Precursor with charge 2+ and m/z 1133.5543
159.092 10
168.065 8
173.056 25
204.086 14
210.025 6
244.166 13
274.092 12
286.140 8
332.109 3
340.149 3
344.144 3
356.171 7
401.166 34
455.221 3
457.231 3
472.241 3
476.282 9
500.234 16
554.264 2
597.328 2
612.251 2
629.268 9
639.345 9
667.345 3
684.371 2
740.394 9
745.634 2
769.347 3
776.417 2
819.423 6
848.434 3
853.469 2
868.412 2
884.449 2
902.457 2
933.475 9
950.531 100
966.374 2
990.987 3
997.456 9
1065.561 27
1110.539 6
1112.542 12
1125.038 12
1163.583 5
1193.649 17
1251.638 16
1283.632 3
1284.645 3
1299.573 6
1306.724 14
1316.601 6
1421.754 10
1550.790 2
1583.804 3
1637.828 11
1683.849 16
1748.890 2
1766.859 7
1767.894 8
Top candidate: [Carbamyl]-EIDVESEDLKDPLTYSITR (prob. 0.90)
Error: -3.2 ppm
Share of listed intensity explained: 67%
Backbone bonds with an ion: 15 of 18
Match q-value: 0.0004
Protein: Kininogen (LOC106584303, A0A1S3PBB7)
Position in protein: 153-171
Species: Salmo salar
Marked peaks: 476.282 y4, 639.345 y5, 740.394 y6, 853.469 y7, 950.531 y8, 1065.561 y9, 1193.649 y10, 597.328 y10++, 1306.724 y11, 1421.754 y12, 1550.790 y13, 1637.828 y14, 819.423 y14++, 1766.859 y15, 933.475 y16++, 990.987 y17++, 173.056 b1, 286.140 b2, 401.166 b3, 500.234 b4, 629.268 b5, 1316.601 b11, 1748.890 y15-H2O, 1299.573 b11-NH3, 472.241 a4, 1125.038 precursor-NH3++, 332.109 internal SED, 344.144 internal DVE, 457.231 internal IDVE

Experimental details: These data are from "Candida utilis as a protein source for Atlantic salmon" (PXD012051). Sample from Salmo salar. Recorded for this sample: material: blood plasma. Protein cleavage by trypsin. Instrument | Q Exactive.